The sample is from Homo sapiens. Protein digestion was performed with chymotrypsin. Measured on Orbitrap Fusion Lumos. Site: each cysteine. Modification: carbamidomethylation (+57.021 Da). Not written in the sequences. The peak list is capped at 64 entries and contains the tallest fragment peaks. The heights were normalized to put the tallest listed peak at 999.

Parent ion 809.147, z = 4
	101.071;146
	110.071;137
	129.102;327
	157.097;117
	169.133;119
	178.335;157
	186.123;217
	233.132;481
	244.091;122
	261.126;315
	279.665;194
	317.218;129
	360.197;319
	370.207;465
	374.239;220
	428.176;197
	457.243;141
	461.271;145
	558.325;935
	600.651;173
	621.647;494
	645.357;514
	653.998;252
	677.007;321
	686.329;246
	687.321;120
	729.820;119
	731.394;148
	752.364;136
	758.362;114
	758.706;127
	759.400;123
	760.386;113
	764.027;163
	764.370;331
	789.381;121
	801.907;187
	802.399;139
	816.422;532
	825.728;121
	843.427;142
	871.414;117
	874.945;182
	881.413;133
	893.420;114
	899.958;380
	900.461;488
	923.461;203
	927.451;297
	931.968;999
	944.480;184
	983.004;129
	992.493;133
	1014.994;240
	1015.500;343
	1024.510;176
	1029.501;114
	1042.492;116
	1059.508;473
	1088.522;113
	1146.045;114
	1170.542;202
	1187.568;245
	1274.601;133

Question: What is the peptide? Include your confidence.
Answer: M[+15.9949]IVIHHKGGQAHHGTQNPSQDQGNSPSGKGL (prob. 99%)

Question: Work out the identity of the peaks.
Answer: 101.071 is imm. Q | 110.071 is imm. H | 186.123 is KG internal | 233.132 is a2 | 244.091 is QD internal | 261.126 is b2 | 279.665 is y6²⁺ | 317.218 is y3 | 360.197 is b3 | 370.207 is PSGK internal | 374.239 is y4 | 428.176 is PSQD internal | 461.271 is y5 | 558.325 is y6 | 621.647 is b17³⁺ | 645.357 is y7 | 653.998 is b18³⁺ | 686.329 is y14²⁺ | 759.400 is y8 | 760.386 is b14²⁺ | 764.027 is b21³⁺ | 801.907 is b15-H2O²⁺ | 802.399 is b15-NH3²⁺ | 816.422 is y9 | 825.728 is b23³⁺ | 874.945 is b16²⁺ | 923.461 is b17-NH3²⁺ | 927.451 is y10-NH3 | 931.968 is b17²⁺ | 944.480 is y10 | 1014.994 is b19-H2O²⁺ | 1015.500 is b19-NH3²⁺ | 1029.501 is y30³⁺ | 1042.492 is y11-NH3 | 1059.508 is y11 | 1170.542 is y12-NH3 | 1187.568 is y12 | 1274.601 is y13